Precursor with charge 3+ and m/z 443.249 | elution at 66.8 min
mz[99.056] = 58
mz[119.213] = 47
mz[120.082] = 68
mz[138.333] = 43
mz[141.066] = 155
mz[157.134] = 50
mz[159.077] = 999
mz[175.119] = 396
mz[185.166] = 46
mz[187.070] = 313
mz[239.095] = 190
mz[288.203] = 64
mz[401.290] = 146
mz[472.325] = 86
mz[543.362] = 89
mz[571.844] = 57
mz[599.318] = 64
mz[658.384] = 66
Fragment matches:
175.12 → y1
288.20 → y2
401.29 → y3
472.33 → y4
543.36 → y5
658.38 → y6
187.07 → b2
159.08 → a2
Best match: DALDRVDAALLR
ID confidence: 99%
Mods: none
Chemical formula: C56H98N18O19
Monoisotopic mass: 1326.7256 Da
Backbone bonds with an ion: 7 of 11
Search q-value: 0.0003
Order not fixed by the main ion series: D1-A2, L3-V6

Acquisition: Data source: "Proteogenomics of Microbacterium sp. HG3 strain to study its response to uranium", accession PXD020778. In terms of species, the sample is from Microbacterium sp. Sample conditions: strain: HG3. Digested with trypsin. The instrument was Q Exactive HF.